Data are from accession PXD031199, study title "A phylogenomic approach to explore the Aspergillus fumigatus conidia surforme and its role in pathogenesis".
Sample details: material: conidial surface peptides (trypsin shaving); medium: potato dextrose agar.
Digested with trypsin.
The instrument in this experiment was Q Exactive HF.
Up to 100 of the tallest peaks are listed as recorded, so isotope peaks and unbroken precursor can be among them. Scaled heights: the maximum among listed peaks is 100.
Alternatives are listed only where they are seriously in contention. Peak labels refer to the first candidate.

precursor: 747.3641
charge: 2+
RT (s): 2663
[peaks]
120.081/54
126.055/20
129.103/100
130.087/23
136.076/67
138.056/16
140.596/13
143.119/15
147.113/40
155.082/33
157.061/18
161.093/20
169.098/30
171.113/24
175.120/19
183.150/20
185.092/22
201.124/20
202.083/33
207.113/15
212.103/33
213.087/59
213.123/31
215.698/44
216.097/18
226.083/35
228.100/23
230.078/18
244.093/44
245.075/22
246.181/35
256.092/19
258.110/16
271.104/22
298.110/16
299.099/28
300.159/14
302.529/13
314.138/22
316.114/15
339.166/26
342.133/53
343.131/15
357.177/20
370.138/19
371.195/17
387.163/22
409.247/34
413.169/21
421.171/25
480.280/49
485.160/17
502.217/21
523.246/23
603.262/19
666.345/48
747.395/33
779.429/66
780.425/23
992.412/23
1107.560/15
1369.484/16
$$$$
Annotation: 147.113 (y1), 246.181 (y2), 409.247 (y3), 480.280 (y4), 666.345 (y6), 779.429 (y7), 1107.560 (y10), 202.083 (b3), 387.163 (b5), 129.103 (y1-H2O), 130.087 (y1-NH3), 298.110 (b4-H2O), 299.099 (b4-NH3), 370.138 (b5-NH3), 485.160 (b6-NH3), 258.110 (int. ADA), 371.195 (int. LADA), 421.171 (int. ADAY), 136.076 (Imm-Y)
Candidates: {"GGSNADNVLADAYVK": 0.99}
Mods: none | Chemical formula: C63H100N18O24 | Error: -1.4 ppm | Precursor neutral mass: 1492.714 Da | Termini: one end was not made by the enzyme | Residues the ladder does not order: G1-S3, N4-A5, D6-V8, A10-D11